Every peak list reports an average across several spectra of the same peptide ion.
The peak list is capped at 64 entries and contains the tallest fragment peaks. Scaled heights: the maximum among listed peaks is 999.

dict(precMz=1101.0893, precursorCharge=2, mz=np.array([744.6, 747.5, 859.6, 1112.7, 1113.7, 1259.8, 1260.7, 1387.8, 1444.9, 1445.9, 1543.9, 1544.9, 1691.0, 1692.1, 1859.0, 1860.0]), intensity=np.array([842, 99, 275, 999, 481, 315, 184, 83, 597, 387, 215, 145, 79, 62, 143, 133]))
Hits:
1. AAVTPAFVGQFPGVN[+0.9840]GLGISAAR (high, 90%)
Modifications: deamidation on N15
Formula: C100H157N27O29
Calculated mass: 2200.1641 Da
Backbone bonds with an ion: 9 of 22
Residues the ladder does not order: A1-T4, P5-A6, P12-V14, G16-R23
Annotated peaks: 744.6 -> y8, 859.6 -> y9 +N[+0.9840], 1112.7 -> y12 +PGV, 1259.8 -> y13 +F, 1387.8 -> y14 +Q, 1444.9 -> y15 +G, 1543.9 -> y16 +V, 1691.0 -> y17 +F, 1859.0 -> y19 +PA, 1113.7 -> y12 iso1, 1260.7 -> y13 iso1, 1445.9 -> y15 iso1, 1544.9 -> y16 iso1, 1692.1 -> y17 iso1, 1860.0 -> y19 iso1

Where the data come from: Source species: Zea mays. Fragmentation was done with HCD. Fragment m/z values are accurate only to about 0.5.